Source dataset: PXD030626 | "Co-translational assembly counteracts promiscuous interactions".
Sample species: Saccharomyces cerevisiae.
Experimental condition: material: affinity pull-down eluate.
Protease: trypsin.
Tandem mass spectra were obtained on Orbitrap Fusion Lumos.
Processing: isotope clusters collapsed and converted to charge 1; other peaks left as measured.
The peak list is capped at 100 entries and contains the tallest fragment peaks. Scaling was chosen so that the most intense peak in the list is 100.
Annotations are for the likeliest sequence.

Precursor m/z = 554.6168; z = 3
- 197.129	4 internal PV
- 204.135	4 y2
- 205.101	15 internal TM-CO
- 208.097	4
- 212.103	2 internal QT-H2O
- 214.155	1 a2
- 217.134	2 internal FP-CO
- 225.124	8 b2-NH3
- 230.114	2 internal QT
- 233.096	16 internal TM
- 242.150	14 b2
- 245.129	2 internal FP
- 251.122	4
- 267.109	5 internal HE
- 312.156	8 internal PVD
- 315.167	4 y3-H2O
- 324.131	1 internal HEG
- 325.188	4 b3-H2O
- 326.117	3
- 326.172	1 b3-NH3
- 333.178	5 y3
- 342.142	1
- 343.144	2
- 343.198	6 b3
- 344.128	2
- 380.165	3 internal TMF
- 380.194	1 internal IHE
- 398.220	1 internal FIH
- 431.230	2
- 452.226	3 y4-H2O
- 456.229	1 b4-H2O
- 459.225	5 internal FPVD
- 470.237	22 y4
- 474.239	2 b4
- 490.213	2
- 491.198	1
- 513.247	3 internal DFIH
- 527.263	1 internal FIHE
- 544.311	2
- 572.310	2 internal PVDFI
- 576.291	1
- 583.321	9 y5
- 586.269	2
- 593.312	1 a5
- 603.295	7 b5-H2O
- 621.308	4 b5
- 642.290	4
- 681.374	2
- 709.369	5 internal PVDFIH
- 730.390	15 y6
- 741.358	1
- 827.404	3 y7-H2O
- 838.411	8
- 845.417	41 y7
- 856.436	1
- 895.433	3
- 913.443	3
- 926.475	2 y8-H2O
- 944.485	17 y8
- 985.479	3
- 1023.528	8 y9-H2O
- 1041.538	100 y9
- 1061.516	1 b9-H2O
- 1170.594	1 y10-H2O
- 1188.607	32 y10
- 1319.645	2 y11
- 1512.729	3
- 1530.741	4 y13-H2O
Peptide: LQTMFPVDFIHEGK
Chance of being right: 99%
Mods: none; Chemical formula: C77H116N18O21S; Theoretical neutral mass: 1660.8283 Da; Error: +0.2 ppm; Share of listed intensity explained: 88%; Bonds covered: 11 of 13; Protein: Acetyl-CoA carboxylase (ACC1, Q00955); Position in protein: 615-628; Organism: Saccharomyces cerevisiae; Measured neutral mass: 1660.829 Da; Specificity: one end was not made by the enzyme; Residues whose order the peaks leave open: L1-Q2, G13-K14